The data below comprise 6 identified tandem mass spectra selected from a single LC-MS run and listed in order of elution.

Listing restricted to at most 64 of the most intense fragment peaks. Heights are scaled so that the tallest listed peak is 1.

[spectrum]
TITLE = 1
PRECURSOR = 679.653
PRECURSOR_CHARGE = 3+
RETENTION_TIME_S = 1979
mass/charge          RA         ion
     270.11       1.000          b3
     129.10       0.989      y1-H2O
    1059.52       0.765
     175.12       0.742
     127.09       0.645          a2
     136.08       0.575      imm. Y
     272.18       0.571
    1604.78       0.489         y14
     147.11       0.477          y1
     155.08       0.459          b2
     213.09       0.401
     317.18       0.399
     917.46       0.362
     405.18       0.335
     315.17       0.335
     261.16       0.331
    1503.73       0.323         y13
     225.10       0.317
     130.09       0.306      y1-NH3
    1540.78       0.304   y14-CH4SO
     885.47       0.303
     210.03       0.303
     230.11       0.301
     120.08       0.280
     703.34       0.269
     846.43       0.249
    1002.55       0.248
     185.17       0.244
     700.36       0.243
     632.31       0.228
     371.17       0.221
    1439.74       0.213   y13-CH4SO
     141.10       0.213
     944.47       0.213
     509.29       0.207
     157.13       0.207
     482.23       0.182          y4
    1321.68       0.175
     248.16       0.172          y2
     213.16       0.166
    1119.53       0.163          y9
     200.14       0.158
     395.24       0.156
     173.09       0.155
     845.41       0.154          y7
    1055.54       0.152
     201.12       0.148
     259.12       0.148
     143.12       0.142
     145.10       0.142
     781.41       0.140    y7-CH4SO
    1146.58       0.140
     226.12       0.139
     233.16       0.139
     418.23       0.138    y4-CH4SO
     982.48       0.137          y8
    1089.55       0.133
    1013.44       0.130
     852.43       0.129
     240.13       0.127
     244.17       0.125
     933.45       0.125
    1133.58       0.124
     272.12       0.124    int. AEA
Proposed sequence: GPDYTAEALHHTYVSM(ox)TK (high)
Chemical formula: C89H133N23O30S | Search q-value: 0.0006 | Order not shown by the fragments: G1-P2, A6-L9, T12-V14, S15-M16

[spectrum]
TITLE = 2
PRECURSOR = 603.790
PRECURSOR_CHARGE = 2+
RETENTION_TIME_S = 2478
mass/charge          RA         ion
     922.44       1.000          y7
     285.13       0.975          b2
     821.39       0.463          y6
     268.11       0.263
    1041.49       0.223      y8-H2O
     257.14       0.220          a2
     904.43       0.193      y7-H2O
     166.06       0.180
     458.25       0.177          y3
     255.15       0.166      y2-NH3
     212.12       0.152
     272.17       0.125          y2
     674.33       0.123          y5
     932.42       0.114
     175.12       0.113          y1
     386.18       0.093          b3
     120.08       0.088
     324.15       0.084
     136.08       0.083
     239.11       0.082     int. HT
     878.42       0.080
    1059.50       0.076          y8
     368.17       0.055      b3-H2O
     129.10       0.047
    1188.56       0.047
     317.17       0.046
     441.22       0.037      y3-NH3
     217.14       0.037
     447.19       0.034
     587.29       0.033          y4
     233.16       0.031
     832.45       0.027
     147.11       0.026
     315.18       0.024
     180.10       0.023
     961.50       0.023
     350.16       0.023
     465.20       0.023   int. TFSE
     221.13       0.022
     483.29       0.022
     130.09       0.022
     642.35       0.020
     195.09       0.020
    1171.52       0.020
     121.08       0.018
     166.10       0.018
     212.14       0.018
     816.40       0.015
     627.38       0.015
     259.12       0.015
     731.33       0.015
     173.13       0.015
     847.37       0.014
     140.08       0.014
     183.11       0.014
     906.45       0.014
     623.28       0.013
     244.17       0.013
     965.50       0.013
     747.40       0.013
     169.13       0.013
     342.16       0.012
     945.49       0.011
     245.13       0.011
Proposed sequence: FHTFSEWPR (high)
Chemical formula: C58H75N15O14 | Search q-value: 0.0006 | Order not shown by the fragments: none

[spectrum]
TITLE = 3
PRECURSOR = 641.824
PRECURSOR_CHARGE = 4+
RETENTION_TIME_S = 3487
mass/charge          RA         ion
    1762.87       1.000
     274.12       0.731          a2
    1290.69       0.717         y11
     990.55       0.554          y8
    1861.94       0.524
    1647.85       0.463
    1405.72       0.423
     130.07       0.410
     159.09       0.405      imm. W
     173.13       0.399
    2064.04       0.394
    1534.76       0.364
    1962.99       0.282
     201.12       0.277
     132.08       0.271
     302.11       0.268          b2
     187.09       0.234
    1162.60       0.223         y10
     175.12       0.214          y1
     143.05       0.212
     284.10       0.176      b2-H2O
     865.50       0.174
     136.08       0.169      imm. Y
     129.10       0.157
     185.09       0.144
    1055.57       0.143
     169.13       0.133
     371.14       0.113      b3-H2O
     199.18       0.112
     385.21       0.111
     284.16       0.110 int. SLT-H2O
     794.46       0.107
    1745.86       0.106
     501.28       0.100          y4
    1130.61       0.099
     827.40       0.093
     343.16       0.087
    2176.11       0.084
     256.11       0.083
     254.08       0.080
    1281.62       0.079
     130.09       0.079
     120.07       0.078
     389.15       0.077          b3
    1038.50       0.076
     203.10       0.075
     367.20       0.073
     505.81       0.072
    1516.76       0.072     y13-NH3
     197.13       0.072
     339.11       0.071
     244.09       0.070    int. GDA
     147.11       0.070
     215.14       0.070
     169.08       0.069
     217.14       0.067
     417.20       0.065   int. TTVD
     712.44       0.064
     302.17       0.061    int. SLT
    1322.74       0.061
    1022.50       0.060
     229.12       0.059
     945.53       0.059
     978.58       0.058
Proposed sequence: DWSLTTVDLENKGDAYVRPTQR (fairly high)
Chemical formula: C111H174N32O38 | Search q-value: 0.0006 | Order not shown by the fragments: D1-W2, L4-N11, G13-D14, A15-R18, P19-Q21

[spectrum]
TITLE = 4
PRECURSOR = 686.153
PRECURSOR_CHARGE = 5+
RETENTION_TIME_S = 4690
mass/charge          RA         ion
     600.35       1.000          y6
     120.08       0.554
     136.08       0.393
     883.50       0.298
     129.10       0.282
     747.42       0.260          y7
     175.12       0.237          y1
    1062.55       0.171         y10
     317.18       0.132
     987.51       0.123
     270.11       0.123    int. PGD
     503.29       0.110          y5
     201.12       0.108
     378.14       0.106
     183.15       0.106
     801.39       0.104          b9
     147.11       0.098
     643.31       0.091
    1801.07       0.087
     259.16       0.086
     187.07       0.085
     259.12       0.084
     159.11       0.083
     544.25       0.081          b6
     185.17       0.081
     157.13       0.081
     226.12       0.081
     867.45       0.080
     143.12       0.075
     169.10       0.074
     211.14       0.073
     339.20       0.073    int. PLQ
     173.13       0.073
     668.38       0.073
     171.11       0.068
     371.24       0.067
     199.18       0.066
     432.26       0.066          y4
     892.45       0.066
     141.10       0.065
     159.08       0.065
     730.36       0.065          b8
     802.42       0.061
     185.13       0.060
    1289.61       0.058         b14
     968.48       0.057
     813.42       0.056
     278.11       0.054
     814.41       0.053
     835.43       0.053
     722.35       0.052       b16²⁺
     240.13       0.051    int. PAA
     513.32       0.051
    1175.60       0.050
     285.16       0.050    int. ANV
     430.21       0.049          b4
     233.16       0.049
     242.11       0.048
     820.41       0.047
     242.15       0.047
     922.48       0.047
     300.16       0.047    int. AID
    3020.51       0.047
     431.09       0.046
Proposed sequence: RSADGGVSATTTANPGDPLQANVAIDSLFPAASVR (fairly high)
Chemical formula: C145H236N44O52 | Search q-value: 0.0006 | Order not shown by the fragments: R1-D4, V7-S8, T10-N14, P15-G16, D17-I25, D26-L28, A32-V34

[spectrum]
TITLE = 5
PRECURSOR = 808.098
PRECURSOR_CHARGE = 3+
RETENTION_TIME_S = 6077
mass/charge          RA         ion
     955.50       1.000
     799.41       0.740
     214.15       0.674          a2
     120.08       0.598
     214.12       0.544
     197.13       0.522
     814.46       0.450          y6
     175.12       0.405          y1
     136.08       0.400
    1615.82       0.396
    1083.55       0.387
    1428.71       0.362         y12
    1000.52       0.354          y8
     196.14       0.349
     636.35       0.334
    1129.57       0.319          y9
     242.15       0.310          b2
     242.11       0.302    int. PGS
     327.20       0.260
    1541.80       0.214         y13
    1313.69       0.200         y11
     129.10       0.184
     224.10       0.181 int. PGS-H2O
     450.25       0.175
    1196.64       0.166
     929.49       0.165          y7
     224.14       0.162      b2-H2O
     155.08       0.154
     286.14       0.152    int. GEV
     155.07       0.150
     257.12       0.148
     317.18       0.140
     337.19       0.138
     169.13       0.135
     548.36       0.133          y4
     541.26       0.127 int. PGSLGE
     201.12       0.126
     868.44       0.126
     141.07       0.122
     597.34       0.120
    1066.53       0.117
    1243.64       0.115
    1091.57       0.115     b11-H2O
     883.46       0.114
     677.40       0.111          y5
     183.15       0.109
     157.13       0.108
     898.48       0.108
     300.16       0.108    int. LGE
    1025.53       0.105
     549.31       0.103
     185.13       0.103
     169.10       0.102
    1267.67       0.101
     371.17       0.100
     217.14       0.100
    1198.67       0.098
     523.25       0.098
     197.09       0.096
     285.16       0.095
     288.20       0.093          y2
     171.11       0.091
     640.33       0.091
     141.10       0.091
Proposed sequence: QLPGSLGEVLDALEADHEFLLR (high)
Chemical formula: C108H172N28O35 | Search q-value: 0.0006 | Order not shown by the fragments: Q1-L2, P3-V9, A12-L13, F19-L20

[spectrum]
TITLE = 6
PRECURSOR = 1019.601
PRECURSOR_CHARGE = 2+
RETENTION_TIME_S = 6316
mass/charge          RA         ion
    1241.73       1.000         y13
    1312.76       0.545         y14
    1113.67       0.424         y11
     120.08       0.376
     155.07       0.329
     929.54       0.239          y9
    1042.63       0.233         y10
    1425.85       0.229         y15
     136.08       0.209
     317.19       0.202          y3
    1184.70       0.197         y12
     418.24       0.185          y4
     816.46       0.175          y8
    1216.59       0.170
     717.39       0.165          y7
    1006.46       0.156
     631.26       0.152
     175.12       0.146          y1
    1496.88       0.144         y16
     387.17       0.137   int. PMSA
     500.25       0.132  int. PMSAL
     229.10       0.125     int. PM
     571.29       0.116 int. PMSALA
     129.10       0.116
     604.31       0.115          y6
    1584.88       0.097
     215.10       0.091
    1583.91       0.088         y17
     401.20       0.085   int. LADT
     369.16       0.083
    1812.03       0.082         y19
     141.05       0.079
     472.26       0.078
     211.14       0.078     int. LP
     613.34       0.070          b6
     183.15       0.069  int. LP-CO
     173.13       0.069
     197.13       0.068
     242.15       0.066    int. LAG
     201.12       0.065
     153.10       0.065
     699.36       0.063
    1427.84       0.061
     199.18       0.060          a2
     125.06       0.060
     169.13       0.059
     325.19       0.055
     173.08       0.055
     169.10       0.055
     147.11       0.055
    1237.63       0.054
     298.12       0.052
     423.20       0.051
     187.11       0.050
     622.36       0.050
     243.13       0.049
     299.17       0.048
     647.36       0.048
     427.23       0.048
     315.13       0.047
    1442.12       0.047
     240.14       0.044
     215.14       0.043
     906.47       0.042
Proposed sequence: LLPMSALAGAALLVLADTAAR (fairly high)
Chemical formula: C91H160N24O26S | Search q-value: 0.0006 | Order not shown by the fragments: P3-M4, A16-D17

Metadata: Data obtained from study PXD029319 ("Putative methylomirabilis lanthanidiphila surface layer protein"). Sample species: Candidatus Methylomirabilis lanthanidiphila. The study asks what gives Methylomirabilis lanthanidiphila its polygonal cell shape and identifies its surface layer (S-layer) protein. S-layer patches were enriched from an anaerobic methane-oxidizing bioreactor enrichment culture by SDS boiling and ultracentrifugation, then digested in solution and analysed by shotgun proteomics, including a check for glycosylation. Experimental condition: material: enriched S-layer patches from bioreactor enrichment culture; medium: nitrite mineral medium with methane; extract: S-layer enrichment (SDS boiling, ultracentrifugation). The sample was digested using trypsin. Data were collected on Q Exactive.